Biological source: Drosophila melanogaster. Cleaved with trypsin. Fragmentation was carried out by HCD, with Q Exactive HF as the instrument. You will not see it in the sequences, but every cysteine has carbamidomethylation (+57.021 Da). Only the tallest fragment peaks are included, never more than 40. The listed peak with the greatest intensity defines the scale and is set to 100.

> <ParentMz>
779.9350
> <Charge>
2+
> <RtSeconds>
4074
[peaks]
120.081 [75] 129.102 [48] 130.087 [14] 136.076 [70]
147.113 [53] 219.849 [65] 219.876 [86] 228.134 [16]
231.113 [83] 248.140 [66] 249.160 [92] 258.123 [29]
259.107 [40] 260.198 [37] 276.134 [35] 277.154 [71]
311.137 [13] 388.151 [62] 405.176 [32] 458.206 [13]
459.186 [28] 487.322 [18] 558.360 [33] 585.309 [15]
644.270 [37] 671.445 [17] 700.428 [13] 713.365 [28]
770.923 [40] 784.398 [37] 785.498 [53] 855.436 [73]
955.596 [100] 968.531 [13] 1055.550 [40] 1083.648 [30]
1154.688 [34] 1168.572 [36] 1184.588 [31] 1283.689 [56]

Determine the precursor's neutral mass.
Subtract 1.00728 from the m/z and multiply the result by 2: 1557.855 Da.

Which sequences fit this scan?
1) QFEAQGINLANIIK 99%

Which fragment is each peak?
120.081 [imm. F] | 129.102 [y1-18] | 130.087 [y1-17] | 147.113 [y1] | 228.134 [int IN] | 248.140 [a2] | 258.123 [b2-18] | 259.107 [b2-17] | 260.198 [y2] | 276.134 [b2] | 388.151 [b3-17] | 405.176 [b3] | 458.206 [b4-18] | 459.186 [b4-17] | 487.322 [y4] | 558.360 [y5] | 644.270 [b6-17] | 671.445 [y6] | 770.923 [precursor-18(2+)] | 785.498 [y7] | 955.596 [y9] | 1083.648 [y10] | 1154.688 [y11] | 1168.572 [b11-18]